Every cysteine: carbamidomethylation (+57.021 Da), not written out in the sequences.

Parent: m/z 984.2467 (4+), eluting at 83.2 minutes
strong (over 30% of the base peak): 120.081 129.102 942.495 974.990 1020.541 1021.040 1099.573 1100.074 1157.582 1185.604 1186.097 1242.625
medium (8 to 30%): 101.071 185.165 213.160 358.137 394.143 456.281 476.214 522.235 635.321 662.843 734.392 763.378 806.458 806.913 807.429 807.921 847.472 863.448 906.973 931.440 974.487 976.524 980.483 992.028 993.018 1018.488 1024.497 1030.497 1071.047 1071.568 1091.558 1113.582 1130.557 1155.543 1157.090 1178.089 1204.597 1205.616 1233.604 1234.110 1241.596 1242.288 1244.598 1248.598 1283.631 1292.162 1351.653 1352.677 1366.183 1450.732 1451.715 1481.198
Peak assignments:
m/z 806.458: y6
m/z 806.913: y13 2+
m/z 863.448: y14 2+ +I
m/z 906.973: y15 2+ +S
m/z 942.495: y16 2+ +A
m/z 992.028: y17 2+ +V
m/z 1020.541: y18 2+ +G
m/z 1071.047: y19 2+ +T
m/z 1099.573: y20 2+ +G
m/z 1157.090: y21 2+ +D
m/z 1185.604: y22 2+ +G
m/z 1242.625: y23 2+ +N
m/z 1292.162: y24 2+ +V
m/z 1451.715: y27 2+ +GDF
m/z 213.160: b2 +VI
m/z 456.281: b4 +KD
m/z 734.392: b6 +FM
m/z 847.472: b7 +I
m/z 1204.597: b11
m/z 1351.653: b12 +F
m/z 1450.732: b13 +V
m/z 974.487: y8-H2O
m/z 1233.604: y23-H2O 2+
m/z 1283.631: y24-NH3 2+
m/z 1071.568: b10-H2O
m/z 1234.110: b24-H2O 2+
m/z 185.165: a2
m/z 358.137: int(QGGD)
m/z 394.143: int(DFM)
m/z 476.214: int(DFVN)
m/z 522.235: int(KDFM)
m/z 101.071: Imm-Q
m/z 120.081: Imm-F
m/z 1021.040: y18 2+ iso1
m/z 1100.074: y20 2+ iso1
m/z 1157.582: y21 2+ iso1
m/z 1186.097: y22 2+ iso1
Peptide: VIKDFMIQGGDFVNGDGTGVASIYRGPFADENFKLR
Reliability: high, 99%
Mods: none | Formula: C177H269N47O53S | Theoretical neutral mass: 3932.9520 Da | Precursor mass error: +1.5 ppm | Matched intensity: 74% | Protein: Peptidyl-prolyl cis-trans isomerase H (PPIH, O43447) | Residues: 68-103 | Taxon: Homo sapiens

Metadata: The material is from Homo sapiens. Experimental condition: extract: whole proteome; method: triplex SILAC (light/medium/heavy), basic reversed-phase fractionation, Q Exactive; silac mix: light DMSO, medium lenalidomide 1 uM, heavy lenalidomide 10 uM; fraction: 05. Proteins were proteolysed with trypsin. The fragmentation method was HCD.